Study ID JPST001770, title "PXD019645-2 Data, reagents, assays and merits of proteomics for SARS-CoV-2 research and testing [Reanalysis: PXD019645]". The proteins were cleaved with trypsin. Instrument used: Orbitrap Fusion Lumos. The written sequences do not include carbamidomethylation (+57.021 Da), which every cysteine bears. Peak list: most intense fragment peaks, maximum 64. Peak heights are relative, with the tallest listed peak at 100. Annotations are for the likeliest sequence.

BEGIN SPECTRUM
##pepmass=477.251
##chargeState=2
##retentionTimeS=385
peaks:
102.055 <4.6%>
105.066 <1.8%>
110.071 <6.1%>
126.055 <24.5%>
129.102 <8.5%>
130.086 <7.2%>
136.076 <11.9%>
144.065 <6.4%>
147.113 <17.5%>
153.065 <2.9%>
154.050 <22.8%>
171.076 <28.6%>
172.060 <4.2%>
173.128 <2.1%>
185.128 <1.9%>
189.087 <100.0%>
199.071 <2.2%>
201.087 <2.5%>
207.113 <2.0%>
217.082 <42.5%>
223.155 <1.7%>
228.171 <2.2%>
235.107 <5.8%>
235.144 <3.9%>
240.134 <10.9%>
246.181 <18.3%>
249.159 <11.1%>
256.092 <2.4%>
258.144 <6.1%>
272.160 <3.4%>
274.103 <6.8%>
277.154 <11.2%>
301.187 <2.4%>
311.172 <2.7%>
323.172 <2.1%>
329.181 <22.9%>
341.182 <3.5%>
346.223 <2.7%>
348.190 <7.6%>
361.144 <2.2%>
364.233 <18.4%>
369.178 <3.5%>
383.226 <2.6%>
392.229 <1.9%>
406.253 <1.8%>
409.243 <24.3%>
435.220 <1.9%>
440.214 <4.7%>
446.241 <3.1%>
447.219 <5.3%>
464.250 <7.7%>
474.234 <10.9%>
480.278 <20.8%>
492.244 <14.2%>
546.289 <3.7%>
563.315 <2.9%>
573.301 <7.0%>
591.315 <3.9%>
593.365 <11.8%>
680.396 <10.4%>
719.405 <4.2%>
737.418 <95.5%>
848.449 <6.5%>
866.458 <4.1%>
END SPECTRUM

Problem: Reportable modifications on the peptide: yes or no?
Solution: No modifications to list.

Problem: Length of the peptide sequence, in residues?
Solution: 9 residues long.

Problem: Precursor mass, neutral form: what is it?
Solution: The neutral mass is 952.487 Da, from (m/z − 1.00728) × 2.

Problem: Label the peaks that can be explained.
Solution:
m/z 102.06: immonium E
m/z 129.10: y1-H2O
m/z 130.09: y1-NH3
m/z 136.08: immonium Y
m/z 147.11: y1
m/z 185.13: int LA
m/z 189.09: a2
m/z 199.07: b2-H2O
m/z 207.11: int AY-CO
m/z 217.08: b2
m/z 228.17: y2-H2O
m/z 235.11: int AY
m/z 240.13: int GSL-H2O
m/z 246.18: y2
m/z 256.09: b3-H2O
m/z 258.14: int GSL
m/z 272.16: int SLA
m/z 274.10: b3
m/z 329.18: int GSLA
m/z 348.19: int LAY
m/z 409.24: y3
m/z 435.22: int SLAY
m/z 480.28: y4
m/z 593.37: y5
m/z 680.40: y6
m/z 719.41: y7-H2O
m/z 737.42: y7
m/z 848.45: y8-H2O
m/z 866.46: y8

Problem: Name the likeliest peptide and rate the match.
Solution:
* SEGSLAYVK | 99%

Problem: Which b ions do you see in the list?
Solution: b2 and b3.

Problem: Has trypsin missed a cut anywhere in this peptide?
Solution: Zero missed sites.

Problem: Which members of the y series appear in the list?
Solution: y1, y2, y3, y4, y5, y6, y7 and y8.

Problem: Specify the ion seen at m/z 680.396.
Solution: You are looking at y6 at m/z 680.396, which corresponds to the last 6 residues (SLAYVK), charge 1+.